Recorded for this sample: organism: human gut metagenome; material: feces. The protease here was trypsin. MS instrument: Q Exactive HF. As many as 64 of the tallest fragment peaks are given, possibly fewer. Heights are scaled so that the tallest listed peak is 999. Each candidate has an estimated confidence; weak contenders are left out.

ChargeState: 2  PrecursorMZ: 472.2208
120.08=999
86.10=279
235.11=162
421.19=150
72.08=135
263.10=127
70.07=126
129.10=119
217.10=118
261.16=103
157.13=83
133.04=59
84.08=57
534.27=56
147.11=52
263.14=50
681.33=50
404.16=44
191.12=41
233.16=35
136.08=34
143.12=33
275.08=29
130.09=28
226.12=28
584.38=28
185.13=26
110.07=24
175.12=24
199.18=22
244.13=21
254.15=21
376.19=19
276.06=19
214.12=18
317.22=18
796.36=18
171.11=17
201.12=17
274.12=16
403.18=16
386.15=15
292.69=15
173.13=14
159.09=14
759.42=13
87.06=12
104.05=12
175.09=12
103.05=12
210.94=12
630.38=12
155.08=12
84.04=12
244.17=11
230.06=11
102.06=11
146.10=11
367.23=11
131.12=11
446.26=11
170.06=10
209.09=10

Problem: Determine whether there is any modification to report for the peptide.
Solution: Yes (carbamidomethylation on C5).

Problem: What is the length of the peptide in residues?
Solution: It has 7 residues.

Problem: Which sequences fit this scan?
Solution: FDFLC[Carbamidomethyl]NK [0.99]

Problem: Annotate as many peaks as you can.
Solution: 84.08 = imm(K-17), 86.10 = imm(L/I), 87.06 = imm(N), 120.08 = imm(F), 129.10 = y1-18, 130.09 = y1-17, 133.04 = imm(C(cam)), 147.11 = y1, 235.11 = a2, 244.13 = y2-17, 261.16 = y2, 263.10 = b2, 274.12 = int LC[Carbamidomethyl], 275.08 = int C[Carbamidomethyl]N, 376.19 = int DFL, 403.18 = y3-18, 404.16 = y3-17, 421.19 = y3, 534.27 = y4, 681.33 = y5, 796.36 = y6

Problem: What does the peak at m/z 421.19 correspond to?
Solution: m/z 421.19 is due to y3, that is, the last 3 residues (CNK), charge 1+.

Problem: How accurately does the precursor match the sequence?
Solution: With a calculated m/z of 472.2207, the error comes to +0.1 ppm.

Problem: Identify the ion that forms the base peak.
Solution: m/z 120.08: imm(F), the immonium ion of phenylalanine.